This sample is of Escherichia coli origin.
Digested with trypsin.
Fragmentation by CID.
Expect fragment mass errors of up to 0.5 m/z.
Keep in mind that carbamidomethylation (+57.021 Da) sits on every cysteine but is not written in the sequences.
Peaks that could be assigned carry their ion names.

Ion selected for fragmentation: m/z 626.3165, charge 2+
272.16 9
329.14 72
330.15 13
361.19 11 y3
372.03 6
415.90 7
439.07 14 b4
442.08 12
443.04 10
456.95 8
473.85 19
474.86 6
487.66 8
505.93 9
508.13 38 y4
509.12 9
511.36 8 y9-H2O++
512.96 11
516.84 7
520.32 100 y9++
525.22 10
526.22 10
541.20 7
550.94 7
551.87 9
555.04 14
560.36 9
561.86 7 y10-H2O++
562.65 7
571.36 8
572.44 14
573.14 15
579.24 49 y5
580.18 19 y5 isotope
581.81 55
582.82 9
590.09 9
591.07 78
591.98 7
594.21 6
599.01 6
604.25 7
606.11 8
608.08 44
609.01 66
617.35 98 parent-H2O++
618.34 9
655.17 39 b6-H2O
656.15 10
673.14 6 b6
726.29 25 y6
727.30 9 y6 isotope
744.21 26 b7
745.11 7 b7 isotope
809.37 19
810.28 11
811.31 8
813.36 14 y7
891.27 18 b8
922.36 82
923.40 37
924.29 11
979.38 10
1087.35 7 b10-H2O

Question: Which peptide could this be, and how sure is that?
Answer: [Gln->pyro-Glu]-QTPESFAFTLK
Match confidence: very strong

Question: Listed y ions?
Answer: y3, y4, y5, y6, y7 and y9.

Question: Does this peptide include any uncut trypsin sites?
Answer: There are none.